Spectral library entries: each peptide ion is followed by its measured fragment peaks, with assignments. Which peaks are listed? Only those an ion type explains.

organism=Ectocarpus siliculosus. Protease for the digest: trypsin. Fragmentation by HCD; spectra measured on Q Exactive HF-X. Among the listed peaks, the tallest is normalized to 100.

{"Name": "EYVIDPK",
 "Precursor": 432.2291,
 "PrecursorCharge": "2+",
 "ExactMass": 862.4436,
 "Mz": [70.066,72.082,84.045,84.081,86.097,101.108,102.055,129.103,130.087,136.076,147.113,226.155,244.166,265.119,293.112,359.194,374.172,472.278,571.344,716.400],
 "ab": [22,46,14,63,70,4,13,100,10,81,22,7,68,13,6,6,4,6,6,4],
 "label": ["imm P","imm V","imm E-H2O","imm K-NH3","imm L/I","imm K","a1","y1-H2O","y1-NH3","imm Y","y1","y2-H2O","y2","a2","b2","y3","b3-H2O","y4","y5","y6-H2O"]}
Est. probability: 98%

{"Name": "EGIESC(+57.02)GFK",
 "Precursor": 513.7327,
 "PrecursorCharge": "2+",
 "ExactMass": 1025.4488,
 "Mz": [84.045,84.082,86.097,101.108,102.056,120.082,129.103,130.087,133.044,147.113,159.077,169.062,187.072,282.146,294.183,351.205,511.236,598.267,709.300,727.310,840.393],
 "ab": [12,29,100,3,21,19,46,11,3,24,8,8,12,7,5,10,8,24,13,20,3],
 "label": ["imm E-H2O","imm K-NH3","imm L/I","imm K","a1","imm F","y1-H2O","y1-NH3","imm C(cam)","y1","a2","b2-H2O","b2","b3-H2O","y2","y3","y4","y5","y6-H2O","y6","y7"]}
Est. probability: 99%